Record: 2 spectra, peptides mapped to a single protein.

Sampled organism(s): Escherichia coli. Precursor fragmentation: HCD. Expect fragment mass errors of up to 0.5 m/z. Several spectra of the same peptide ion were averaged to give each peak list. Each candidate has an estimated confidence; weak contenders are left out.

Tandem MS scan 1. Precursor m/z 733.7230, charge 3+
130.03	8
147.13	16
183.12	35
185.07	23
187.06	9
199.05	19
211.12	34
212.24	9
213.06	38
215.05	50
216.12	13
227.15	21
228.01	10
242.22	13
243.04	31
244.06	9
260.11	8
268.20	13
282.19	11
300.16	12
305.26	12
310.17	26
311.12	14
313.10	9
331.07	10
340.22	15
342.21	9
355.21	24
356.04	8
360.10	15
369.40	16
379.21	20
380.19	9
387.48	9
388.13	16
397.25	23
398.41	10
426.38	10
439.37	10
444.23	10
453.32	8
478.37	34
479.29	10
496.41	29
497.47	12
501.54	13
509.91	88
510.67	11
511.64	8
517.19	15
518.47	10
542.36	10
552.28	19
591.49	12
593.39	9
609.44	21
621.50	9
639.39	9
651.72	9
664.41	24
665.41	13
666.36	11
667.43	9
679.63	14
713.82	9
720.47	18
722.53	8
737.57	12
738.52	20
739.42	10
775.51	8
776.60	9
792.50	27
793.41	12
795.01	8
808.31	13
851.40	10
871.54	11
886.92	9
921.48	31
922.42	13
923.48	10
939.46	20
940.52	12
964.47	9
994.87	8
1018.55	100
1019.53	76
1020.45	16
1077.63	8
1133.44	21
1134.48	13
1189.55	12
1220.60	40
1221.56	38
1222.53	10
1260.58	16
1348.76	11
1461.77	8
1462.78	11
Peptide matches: {"LEPIVSVLQSDPEQFEQLK": 0.99}
Labelled peaks:
y1 +K 147.13
y2 +L 260.11
y3 +Q 388.13
y4 +E 517.19
y5 +F 664.41
y6 +Q 792.50
y7 +E 921.48
y8 +P 1018.55
y8(2+) 509.91
y10 +SD 1220.60
y11 +Q 1348.76
y12 +L 1461.77
b2 +LE 243.04
b3 +P 340.22
b4 +I 453.32
b5 +V 552.28
b6 +S 639.39
b7 +V 738.52
b11(2+) 591.49
y2-H2O 242.22
b7-H2O 720.47
a2 215.05
y5 isotope 665.41
b7 isotope 739.42
y6 isotope 793.41
y7 isotope 922.42
y8 isotope 1019.53
y10 isotope 1221.56

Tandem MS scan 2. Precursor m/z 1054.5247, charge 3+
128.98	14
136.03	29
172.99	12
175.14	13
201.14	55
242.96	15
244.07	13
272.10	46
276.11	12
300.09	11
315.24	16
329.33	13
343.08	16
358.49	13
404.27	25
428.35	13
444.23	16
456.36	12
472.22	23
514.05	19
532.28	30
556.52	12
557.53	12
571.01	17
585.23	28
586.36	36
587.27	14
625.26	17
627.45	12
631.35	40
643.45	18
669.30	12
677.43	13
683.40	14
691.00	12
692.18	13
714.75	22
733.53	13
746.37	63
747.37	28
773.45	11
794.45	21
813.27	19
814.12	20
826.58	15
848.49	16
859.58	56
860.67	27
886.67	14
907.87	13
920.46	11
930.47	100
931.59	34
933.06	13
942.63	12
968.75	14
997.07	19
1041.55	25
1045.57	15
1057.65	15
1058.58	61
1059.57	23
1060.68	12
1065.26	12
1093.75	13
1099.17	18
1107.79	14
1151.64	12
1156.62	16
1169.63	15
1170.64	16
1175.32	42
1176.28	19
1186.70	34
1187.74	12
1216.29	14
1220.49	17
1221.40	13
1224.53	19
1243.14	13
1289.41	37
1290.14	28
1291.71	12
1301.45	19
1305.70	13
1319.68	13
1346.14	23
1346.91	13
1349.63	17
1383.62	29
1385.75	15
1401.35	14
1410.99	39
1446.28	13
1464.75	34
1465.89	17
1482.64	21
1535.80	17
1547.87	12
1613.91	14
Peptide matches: {"AEAAELEVDELKSQLADYQQALDVQQTR": 0.99}
Labelled peaks:
y1 +R 175.14
y2 +T 276.11
y3 +Q 404.27
y4 +Q 532.28
y5 +V 631.35
y6 +D 746.37
y7 +L 859.58
y8 +A 930.47
y9 +Q 1058.58
y10 +Q 1186.70
y11 +Y 1349.63
y12 +D 1464.75
y13 +A 1535.80
y20(2+) 1175.32
y22(2+) +EV 1289.41
b2 +AE 201.14
b3 +A 272.10
b4 +A 343.08
b5 +E 472.22
b6 +L 585.23
b11 1170.64
b13 +KS 1385.75
b15(2+) +QL 814.12
y9-NH3 1041.55
y10-NH3 1169.63
a5 444.23
immonium Y 136.03
y6 isotope 747.37
y7 isotope 860.67
y8 isotope 931.59
y9 isotope 1059.57
y10 isotope 1187.74
y12 isotope 1465.89

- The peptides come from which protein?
  Chromosome partition protein MukB (mukB, P22523).

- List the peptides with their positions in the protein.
  AEAAELEVDELKSQLADYQQALDVQQTR (385-412), LEPIVSVLQSDPEQFEQLK (922-940).

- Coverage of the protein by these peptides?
  Of 1486 residues, they cover 47 (3%).